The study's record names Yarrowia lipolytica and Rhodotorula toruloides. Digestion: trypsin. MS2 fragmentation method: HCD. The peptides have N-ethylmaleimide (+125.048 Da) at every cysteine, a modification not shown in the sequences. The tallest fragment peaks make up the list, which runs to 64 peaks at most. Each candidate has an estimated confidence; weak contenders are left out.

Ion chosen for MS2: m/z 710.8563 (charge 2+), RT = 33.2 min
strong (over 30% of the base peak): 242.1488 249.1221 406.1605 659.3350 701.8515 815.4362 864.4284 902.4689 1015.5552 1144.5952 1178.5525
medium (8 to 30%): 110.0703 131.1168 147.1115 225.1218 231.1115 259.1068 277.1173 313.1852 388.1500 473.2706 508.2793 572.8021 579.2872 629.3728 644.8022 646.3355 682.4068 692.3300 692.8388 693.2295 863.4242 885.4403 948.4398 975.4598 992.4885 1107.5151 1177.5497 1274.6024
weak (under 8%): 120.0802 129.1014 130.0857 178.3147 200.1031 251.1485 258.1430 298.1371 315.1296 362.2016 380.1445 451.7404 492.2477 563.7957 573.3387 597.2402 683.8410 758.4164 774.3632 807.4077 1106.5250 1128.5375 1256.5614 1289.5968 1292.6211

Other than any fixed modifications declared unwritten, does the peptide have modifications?
No reportable modification.

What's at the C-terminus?
Residue: lysine (K).

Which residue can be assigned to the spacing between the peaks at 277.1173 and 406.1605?
It works out to 129.0432, which fits glutamate (E) (residue mass 129.0426).

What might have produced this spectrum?
EFELSGERPTQK
Conf.: very high, 99%
Competing matches: none

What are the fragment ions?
{"147.1115": "y1", "473.2706": "y4", "629.3728": "y5", "758.4164": "y6", "815.4362": "y7", "902.4689": "y8", "451.7404": "y8^2", "1015.5552": "y9", "508.2793": "y9^2", "1144.5952": "y10", "572.8021": "y10^2", "646.3355": "y11^2", "277.1173": "b2", "406.1605": "b3", "948.4398": "b8", "1274.6024": "b11", "129.1014": "y1-H2O", "130.0857": "y1-NH3", "258.1430": "y2-NH3", "885.4403": "y8-NH3", "563.7957": "y10-H2O^2", "259.1068": "b2-H2O", "388.1500": "b3-H2O", "1128.5375": "b10-H2O", "249.1221": "a2", "701.8515": "precursor-H2O^2", "120.0802": "imm(F)"}
Probably mixed in: IQADQGFPAESQK/2 at m/z 709.85, with b2 242.1488, b3 313.1852, y3 362.2016, y6 659.3350, y8 863.4242, y11 1177.5497